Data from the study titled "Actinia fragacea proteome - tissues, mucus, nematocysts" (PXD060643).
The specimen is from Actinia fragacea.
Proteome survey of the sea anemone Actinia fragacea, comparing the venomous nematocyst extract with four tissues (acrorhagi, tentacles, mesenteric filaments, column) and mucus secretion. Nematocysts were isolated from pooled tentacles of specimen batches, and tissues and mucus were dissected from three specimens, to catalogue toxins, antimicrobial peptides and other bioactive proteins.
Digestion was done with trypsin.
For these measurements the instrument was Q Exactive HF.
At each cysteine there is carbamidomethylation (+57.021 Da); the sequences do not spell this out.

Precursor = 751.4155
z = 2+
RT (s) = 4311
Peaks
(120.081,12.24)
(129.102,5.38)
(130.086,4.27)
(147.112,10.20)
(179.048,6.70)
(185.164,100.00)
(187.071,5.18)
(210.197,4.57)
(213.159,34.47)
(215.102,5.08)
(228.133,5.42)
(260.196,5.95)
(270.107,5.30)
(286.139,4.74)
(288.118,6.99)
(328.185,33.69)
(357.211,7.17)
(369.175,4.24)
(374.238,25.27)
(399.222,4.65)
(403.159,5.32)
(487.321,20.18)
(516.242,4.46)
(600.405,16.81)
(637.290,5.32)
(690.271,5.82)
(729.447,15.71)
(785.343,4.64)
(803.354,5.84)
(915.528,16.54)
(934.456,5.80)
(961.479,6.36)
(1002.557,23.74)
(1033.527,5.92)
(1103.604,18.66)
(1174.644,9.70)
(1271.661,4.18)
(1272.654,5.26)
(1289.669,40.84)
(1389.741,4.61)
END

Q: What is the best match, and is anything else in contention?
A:
* IVDATSWELLNLK [confident, 99%]

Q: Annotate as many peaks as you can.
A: 129.102: y1-H2O | 130.086: y1-NH3 | 147.112: y1 | 185.164: a2 | 187.071: int DA | 213.159: b2 | 215.102: int VD | 228.133: int LN | 260.196: y2 | 270.107: int DAT-H2O | 286.139: int VDA | 288.118: int DAT | 328.185: b3 | 357.211: y3-NH3 | 374.238: y3 | 399.222: b4 | 403.159: int SWE | 487.321: y4 | 516.242: int SWEL | 600.405: y5 | 729.447: y6 | 915.528: y7 | 1002.557: y8 | 1103.604: y9 | 1174.644: y10 | 1271.661: y11-H2O | 1272.654: y11-H2O 13C | 1289.669: y11

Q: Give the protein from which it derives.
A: Uncharacterized protein LOC116287357 (LOC116287357, A0A6P8H0D8, Actinia tenebrosa), residues 232 to 244 (not unique: other genes encoding it, 2).